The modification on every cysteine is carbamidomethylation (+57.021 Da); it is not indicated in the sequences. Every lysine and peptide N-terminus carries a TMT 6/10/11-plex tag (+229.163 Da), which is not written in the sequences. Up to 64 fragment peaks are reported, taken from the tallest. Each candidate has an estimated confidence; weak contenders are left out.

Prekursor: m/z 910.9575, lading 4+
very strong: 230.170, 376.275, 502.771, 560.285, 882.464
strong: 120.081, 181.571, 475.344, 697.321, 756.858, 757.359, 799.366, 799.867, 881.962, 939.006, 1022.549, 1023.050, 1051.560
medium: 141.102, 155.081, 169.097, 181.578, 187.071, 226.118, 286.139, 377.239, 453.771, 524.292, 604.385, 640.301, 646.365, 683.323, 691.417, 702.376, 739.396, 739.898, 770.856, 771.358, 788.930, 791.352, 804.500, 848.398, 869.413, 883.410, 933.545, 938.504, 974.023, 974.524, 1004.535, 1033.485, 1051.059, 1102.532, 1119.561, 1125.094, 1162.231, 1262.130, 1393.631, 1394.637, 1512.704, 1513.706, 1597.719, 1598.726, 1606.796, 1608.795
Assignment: FGRELGDDCNFGPALGEVGEAMRELSEVK (confidence 99%)
Mods: only the fixed ones; Chemical formula: C151[13C]8H252N40[15N]2O51S2; Monoisotopic mass: 3639.8067 Da; Share of listed intensity explained: 81%; Backbone bonds with an ion: 19 of 28; Precursor neutral mass: 3639.801 Da
Fragment matches:
b8²⁺: 560.285
cleaved tag: 230.170
y14²⁺ M+1: 882.464
b7²⁺: 502.771
y1: 376.275
b10²⁺: 697.321
b12²⁺ M+1: 799.867
b12²⁺: 799.366
y18²⁺ M+1: 1051.560
y17²⁺ M+1: 1023.050
Imm-F: 120.081
y14²⁺: 881.962
y2: 475.344
y15²⁺ M+1: 939.006
y17²⁺: 1022.549
GPA internal: 226.118
y9²⁺: 646.365
b4-NH3: 702.376
b8: 1119.561
y4: 691.417
b14²⁺: 883.410
y15²⁺: 938.504
y12²⁺: 788.930
PA internal: 169.097
y16²⁺ M+1: 974.524
b7: 1004.535
b10 M+1: 1394.637
b11²⁺ M+1: 771.358
PA-CO internal: 141.102
y5: 804.500
y18²⁺: 1051.059
b8-NH3: 1102.532
y11²⁺ M+1: 739.898
b12 M+1: 1598.726
y16²⁺: 974.023
b9²⁺: 640.301
b11²⁺: 770.856
b10: 1393.631
y3: 604.385
GP internal: 155.081
y11²⁺: 739.396
GE internal: 187.071
b1: 377.239
y6: 933.545
b12: 1597.719
LGD internal: 286.139

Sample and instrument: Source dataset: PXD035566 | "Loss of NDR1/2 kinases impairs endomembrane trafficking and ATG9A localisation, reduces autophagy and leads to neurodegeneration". Sample from Mus musculus. Sample conditions: strain: C57BL/6J background; material: hippocampus; time: postnatal day 20; extract: total proteome (phospho-enrichment flow-through), high-pH reversed-phase fraction; tmt mix: 5 control and 5 Ndr1/2 double knockout hippocampi; fraction: high-pH fraction 4. Proteolytic enzyme: trypsin. The instrument in this experiment was Orbitrap Eclipse; ions were fragmented by HCD.